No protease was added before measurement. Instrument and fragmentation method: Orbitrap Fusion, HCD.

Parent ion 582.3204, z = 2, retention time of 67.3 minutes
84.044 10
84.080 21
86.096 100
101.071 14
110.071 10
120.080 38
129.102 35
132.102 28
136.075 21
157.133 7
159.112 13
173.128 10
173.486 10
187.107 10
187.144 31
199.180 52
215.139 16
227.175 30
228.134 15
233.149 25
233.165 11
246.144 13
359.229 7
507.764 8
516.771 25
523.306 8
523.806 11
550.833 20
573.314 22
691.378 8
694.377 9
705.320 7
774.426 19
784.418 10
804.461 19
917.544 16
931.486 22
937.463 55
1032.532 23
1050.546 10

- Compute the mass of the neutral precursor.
  1162.626 Da; that is (m/z − 1.00728) times 2.

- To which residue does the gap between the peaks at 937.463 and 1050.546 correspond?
  Here the gap is 113.083, a match for leucine or isoleucine (L/I) with its residue mass of 113.084.

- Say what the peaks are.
  132.102 → y1
233.149 → y2
694.377 → y6
937.463 → y8
1050.546 → y9
227.175 → b2
784.418 → b7
931.486 → b8
1032.532 → b9
516.771 → b9^2+
215.139 → y2-H2O
507.764 → b9-H2O^2+
199.180 → a2
573.314 → parent-H2O^2+
228.134 → internal LN
84.044 → immonium E-H2O
84.080 → immonium K-NH3
86.096 → immonium L/I
120.080 → immonium F

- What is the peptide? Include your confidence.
  #1 LLNEKGEFTI	0.99

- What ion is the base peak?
  That peak, m/z 86.096, is immonium L/I: the immonium ion of leucine or isoleucine.

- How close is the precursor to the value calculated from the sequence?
  The m/z should be 582.3190 in theory, so the error is +2.5 ppm.

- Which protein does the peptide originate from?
  Glycine--tRNA ligase (GARS1, P41250), residues 533 to 542.